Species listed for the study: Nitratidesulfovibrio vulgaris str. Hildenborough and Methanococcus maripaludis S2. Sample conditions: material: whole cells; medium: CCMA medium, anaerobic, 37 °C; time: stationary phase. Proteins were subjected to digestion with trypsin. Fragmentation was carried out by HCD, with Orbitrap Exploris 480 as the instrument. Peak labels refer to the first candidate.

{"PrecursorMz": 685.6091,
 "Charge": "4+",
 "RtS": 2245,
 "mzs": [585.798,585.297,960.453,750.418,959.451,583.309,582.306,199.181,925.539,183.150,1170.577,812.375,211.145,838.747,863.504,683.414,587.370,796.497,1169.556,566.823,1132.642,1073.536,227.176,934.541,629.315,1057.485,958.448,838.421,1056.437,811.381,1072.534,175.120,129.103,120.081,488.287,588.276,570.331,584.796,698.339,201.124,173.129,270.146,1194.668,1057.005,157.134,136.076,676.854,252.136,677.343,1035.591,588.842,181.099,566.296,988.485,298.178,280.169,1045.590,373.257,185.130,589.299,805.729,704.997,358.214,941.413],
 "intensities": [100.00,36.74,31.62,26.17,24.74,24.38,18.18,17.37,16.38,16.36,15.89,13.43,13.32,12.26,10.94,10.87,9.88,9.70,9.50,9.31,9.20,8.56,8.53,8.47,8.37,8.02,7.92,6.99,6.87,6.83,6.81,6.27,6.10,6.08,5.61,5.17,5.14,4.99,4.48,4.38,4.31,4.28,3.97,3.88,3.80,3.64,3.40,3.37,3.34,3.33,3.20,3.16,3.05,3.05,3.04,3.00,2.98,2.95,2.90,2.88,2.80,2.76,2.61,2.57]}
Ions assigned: 120.081 imm F; 136.076 imm Y; 175.120 y(1); 199.181 a(2); 227.176 b(2); 566.296 y(4); 704.997 y(17)^3; 812.375 y(6); 838.421 y(21)^3; 941.413 y(7); 988.485 y(16)^2; 1056.437 y(8); 1057.005 y(17)^2
Top hit: LIVSTIHGNVFNFKIDEMDEYVR
Confidence: good, 90%
Elemental formula: C124H191N31O37S
Error: +12.2 ppm
Bonds covered: 8 of 22
Protein match: Conserved archaeal protein (MMP0083, Q6M135)
Location: 261-283
Protein's organism: Methanococcus maripaludis
Measured neutral mass: 2738.407 Da
Probable co-eluting peptide: KVQDVLIEPTAIYVDVVR (3+, m/z 686.40): 373.257 y(3); 488.287 y(4); 570.331 b(5); 683.414 b(6); 750.418 y(6); 796.497 b(7); 863.504 y(7); 925.539 b(8); 934.541 y(8); 1035.591 y(9); 1132.642 y(10)